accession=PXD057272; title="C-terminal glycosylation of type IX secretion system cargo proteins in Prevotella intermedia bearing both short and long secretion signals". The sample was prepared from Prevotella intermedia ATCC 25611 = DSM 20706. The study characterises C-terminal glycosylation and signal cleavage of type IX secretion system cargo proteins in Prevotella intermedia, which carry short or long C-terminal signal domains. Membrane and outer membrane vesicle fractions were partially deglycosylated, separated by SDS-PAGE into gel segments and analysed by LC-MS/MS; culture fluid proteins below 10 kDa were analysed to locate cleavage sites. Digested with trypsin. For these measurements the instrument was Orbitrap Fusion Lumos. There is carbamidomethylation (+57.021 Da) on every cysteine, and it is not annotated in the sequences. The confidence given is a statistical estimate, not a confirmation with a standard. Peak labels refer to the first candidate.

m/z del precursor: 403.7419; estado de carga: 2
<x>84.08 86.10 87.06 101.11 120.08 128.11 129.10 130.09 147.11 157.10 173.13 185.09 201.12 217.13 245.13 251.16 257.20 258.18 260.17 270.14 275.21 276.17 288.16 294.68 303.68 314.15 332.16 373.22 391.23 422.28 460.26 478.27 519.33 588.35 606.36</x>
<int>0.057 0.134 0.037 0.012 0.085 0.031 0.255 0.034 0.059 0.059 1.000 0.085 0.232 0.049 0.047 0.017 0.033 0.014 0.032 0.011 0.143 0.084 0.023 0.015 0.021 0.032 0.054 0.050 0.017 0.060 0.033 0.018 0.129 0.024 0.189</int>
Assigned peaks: [(173.13, "a2"), (129.10, "y1-H2O"), (201.12, "b2"), (606.36, "y5"), (275.21, "y2"), (86.10, "imm L/I"), (519.33, "y4"), (120.08, "imm F"), (185.09, "internal-SP"), (276.17, "internal-FK"), (422.28, "y3"), (147.11, "y1"), (157.10, "internal-SP-CO"), (84.08, "imm K-NH3"), (332.16, "internal-SPF"), (373.22, "internal-PFK"), (217.13, "internal-PF-CO"), (245.13, "internal-PF"), (130.09, "y1-NH3"), (257.20, "y2-H2O"), (460.26, "internal-SPFK"), (314.15, "internal-SPF-H2O"), (260.17, "y4²⁺"), (588.35, "y5-H2O"), (288.16, "b3"), (303.68, "y5²⁺"), (294.68, "y5-H2O²⁺"), (258.18, "y2-NH3"), (101.11, "imm K"), (270.14, "b3-H2O")]
ID: SLSPFKK
Probability: 99%
Mods: none; Precursor error: -0.7 ppm; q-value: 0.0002; Neutral mass: 805.469 Da